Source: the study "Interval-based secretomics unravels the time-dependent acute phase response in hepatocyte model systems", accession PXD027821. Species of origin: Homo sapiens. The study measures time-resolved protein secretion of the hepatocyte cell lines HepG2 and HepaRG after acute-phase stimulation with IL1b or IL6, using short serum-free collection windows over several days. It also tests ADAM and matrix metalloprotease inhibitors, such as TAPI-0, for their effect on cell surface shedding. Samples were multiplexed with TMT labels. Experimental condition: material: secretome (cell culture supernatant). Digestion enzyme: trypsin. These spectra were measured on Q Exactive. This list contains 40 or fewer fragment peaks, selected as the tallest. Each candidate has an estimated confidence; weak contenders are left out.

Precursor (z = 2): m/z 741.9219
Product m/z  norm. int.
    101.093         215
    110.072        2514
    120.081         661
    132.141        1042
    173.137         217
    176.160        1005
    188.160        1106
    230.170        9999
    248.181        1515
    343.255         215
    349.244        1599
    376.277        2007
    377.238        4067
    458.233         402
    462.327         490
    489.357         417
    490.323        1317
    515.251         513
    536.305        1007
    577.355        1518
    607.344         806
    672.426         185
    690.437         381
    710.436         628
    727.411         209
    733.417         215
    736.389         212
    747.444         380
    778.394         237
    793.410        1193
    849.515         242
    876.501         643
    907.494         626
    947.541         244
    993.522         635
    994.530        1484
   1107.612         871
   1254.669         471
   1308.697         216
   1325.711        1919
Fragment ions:
376.28,y(1)+
536.31,y(2)+
607.34,y(3)+
736.39,y(4)+
793.41,y(5)+
993.52,y(7)+
377.24,b(1)+
490.32,b(2)+
577.36,b(3)+
690.44,b(4)+
876.50,b(6)+
947.54,b(7)+
672.43,b(4)-H2O+
349.24,a(1)+
462.33,a(2)+
733.42,parent-NH3++
120.08,F immonium
230.17,tag ion
Interpretation: [TMT6plex]-FISLGEAC[Carbamidomethyl]K[TMT6plex]
Posterior probability: 99%
PTMs: a TMT 6/10/11-plex tag on the N-terminus, carbamidomethylation on C8 and a TMT 6/10/11-plex tag on K9
Formula: C61[13C]8H113N13[15N]2O18S
Share of listed intensity explained: 62%
Cleavages seen: 8 of 8
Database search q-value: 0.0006
Protein: Complement C3 (C3, P01024)
Protein positions: 713-721
Organism: Homo sapiens
Neutral mass: 1481.829 Da
Order not shown by the fragments: none